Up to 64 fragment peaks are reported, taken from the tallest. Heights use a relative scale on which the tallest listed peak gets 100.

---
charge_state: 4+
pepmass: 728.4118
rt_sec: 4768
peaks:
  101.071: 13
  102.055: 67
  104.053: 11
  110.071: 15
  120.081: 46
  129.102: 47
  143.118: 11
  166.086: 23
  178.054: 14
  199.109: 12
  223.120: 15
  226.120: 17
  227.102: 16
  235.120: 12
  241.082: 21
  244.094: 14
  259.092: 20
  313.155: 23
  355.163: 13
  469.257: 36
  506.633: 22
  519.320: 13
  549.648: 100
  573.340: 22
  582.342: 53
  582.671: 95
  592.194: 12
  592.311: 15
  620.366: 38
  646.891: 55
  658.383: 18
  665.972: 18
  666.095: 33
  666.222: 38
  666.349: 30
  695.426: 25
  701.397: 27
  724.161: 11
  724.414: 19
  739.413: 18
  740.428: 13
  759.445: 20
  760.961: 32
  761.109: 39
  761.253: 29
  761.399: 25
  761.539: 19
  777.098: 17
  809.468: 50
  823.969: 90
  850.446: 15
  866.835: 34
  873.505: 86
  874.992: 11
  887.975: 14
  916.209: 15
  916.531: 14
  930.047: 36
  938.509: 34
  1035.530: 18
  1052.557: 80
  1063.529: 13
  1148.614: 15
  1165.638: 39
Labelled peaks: 166.086 is y1 +F, 313.155 is y2 +F, 469.257 is y3 +R, 582.342 is y4 +L, 695.426 is y5 +L, 809.468 is y6 +N, 938.509 is y7 +E, 1052.557 is y8 +N, 1165.638 is y9 +L, 519.320 is b4, 646.891 is b11++, 759.445 is b13++ +PQ, 506.633 is b13+++, 823.969 is b14++ +E, 549.648 is b14+++, 873.505 is b15++ +V, 582.671 is b15+++, 930.047 is b16++ +L, 620.366 is b16+++, 658.383 is b17+++ +N, 701.397 is b18+++ +E, 739.413 is b19+++ +N, 777.098 is b20+++ +L, 866.835 is b22+++ +LR, 1035.530 is y8-NH3, 1148.614 is y9-NH3, 724.161 is p-NH3++++, 226.120 is internal-PQ, 235.120 is internal-HP, 244.094 is internal-NE, 355.163 is internal-PQE, 101.071 is immonium Q, 102.055 is immonium E, 110.071 is immonium H, 120.081 is immonium F, 724.414 is p-NH3++++ M+1
Assignment: RPKHPIKHQGLPQEVLNENLLRFF (very high, 99%)
Mods: none
Formula: C134H212N40O33
Theoretical neutral mass: 2909.6140 Da
Matched intensity: 69%
Bond coverage: 13 of 23
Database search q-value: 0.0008
Observed mass: 2909.618 Da
Residues the ladder does not order: R1-H4, P5-L11, P12-Q13

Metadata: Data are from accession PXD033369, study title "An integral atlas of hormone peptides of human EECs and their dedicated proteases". Sample source (organism): Homo sapiens. Lysates: urea lysis, methanol/chloroform peptide extraction; supernatants acidified. Reduction/alkylation, Oasis HLB SPE. Nano-LC C18 (Poroshell 50 cm), 95 min gradient, Orbitrap Exploris 480 DDA, stepped HCD. Sample conditions: genotype: CPE knockout. The peptides went into the measurement without being digested by a protease. The instrument in this experiment was Orbitrap Exploris 480.